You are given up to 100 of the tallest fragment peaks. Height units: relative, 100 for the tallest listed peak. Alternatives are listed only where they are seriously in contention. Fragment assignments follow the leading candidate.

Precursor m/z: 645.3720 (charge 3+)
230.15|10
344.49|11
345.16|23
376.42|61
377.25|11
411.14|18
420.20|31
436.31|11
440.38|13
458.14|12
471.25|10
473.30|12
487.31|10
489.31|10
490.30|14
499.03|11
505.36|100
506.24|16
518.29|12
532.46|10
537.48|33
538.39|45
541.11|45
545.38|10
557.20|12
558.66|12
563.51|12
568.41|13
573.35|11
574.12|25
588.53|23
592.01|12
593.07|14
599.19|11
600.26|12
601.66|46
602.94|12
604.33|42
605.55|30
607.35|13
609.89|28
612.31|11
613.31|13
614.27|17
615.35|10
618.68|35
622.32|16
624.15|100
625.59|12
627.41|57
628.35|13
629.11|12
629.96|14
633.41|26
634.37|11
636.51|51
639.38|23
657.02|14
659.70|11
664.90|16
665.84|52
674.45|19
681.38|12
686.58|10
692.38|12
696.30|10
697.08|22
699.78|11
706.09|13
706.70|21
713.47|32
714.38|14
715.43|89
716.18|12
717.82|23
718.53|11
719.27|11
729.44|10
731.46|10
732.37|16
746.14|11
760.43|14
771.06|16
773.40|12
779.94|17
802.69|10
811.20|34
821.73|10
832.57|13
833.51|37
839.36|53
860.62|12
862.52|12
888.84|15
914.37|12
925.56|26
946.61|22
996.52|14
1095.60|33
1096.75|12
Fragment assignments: 376.42 (y1), 505.36 (y2), 604.33 (y3), 732.37 (y4), 609.89 (y6++), 674.45 (y7++), 811.20 (y9++), 541.11 (y9+++), 860.62 (y10++), 537.48 (b7++), 665.84 (b9++), 715.43 (b10++), 779.94 (b11++), 377.25 (y1 iso1), 506.24 (y2 iso1)
Likeliest peptide: TLVWSEK(tmt)EQVEK(tmt), 99%
Mods: a TMT 6/10/11-plex tag on K7 and a TMT 6/10/11-plex tag on K12
Chemical formula: C82[13C]8H146N18[15N]2O26
Precursor mass error: +0.8 ppm
Matched intensity: 27%
Backbone bonds with an ion: 9 of 11
Protein: Leukotriene A-4 hydrolase (LTA4H, P09960)
Neutral mass: 1933.094 Da
Order not fixed by the main ion series: T1-L2, W4-S5

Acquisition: The material is from Homo sapiens. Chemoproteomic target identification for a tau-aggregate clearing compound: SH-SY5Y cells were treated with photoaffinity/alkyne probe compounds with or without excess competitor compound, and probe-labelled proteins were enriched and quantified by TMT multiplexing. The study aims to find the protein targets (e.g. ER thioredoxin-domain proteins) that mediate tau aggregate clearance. Recorded for this sample: strain: SH-SY5Y; material: cell lysate; extract: streptavidin enrichment of probe-labelled proteins. Cleaved with trypsin. Measured on Orbitrap Fusion Lumos (CID). Fragment tolerance: 0.5 m/z.